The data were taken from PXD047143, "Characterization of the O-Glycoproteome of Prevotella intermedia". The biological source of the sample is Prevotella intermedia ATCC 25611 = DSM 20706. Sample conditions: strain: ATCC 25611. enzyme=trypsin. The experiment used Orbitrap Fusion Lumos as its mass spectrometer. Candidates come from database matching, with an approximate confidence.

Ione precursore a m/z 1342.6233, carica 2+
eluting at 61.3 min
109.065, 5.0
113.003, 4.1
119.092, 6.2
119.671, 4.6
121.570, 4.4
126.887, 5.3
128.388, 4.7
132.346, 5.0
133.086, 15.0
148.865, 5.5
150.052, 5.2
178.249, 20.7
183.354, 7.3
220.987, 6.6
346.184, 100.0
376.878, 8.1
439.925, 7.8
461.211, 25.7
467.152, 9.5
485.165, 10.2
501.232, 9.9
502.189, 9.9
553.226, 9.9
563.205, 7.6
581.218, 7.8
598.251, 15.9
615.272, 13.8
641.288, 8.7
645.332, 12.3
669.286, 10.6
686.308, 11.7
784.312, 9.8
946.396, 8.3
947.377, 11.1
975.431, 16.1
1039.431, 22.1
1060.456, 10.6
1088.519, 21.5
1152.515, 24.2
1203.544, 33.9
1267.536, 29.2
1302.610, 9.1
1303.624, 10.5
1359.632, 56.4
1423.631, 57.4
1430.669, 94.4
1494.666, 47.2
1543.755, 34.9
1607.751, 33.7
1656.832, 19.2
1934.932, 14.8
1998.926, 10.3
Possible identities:
* NDGTNLADYLLAGVDISC(+57.02)M(+15.99)AIDGGGR (confidence 0.90)
Modifications: carbamidomethylation on C18 and oxidation on M19
Calculated monoisotopic mass: 2683.2218 Da
Precursor error: +3.8 ppm
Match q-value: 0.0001
Observed mass: 2683.232 Da
Peaks accounted for:
109.065, 5.0 unassigned
113.003, 4.1 unassigned
119.092, 6.2 unassigned
119.671, 4.6 unassigned
121.570, 4.4 unassigned
126.887, 5.3 unassigned
128.388, 4.7 unassigned
132.346, 5.0 unassigned
133.086, 15.0 unassigned
148.865, 5.5 unassigned
150.052, 5.2 unassigned
178.249, 20.7 unassigned
183.354, 7.3 unassigned
220.987, 6.6 unassigned
346.184, 100.0 y4
376.878, 8.1 unassigned
439.925, 7.8 unassigned
461.211, 25.7 y5
467.152, 9.5 unassigned
485.165, 10.2 b5-NH3
501.232, 9.9 unassigned
502.189, 9.9 b5
553.226, 9.9 unassigned
563.205, 7.6 unassigned
581.218, 7.8 unassigned
598.251, 15.9 b6-NH3
615.272, 13.8 b6
641.288, 8.7 unassigned
645.332, 12.3 y7
669.286, 10.6 b7-NH3
686.308, 11.7 b7
784.312, 9.8 b8-NH3
946.396, 8.3 b9-H2O
947.377, 11.1 b9-NH3
975.431, 16.1 y10-CH4SO
1039.431, 22.1 y10
1060.456, 10.6 b10-NH3
1088.519, 21.5 y11-CH4SO
1152.515, 24.2 y11
1203.544, 33.9 y12-CH4SO
1267.536, 29.2 y12
1302.610, 9.1 y13-CH4SO
1303.624, 10.5 y13-CH4SO isotope
1359.632, 56.4 y14-CH4SO
1423.631, 57.4 y14
1430.669, 94.4 y15-CH4SO
1494.666, 47.2 y15
1543.755, 34.9 y16-CH4SO
1607.751, 33.7 y16
1656.832, 19.2 y17-CH4SO
1934.932, 14.8 y19-CH4SO
1998.926, 10.3 y19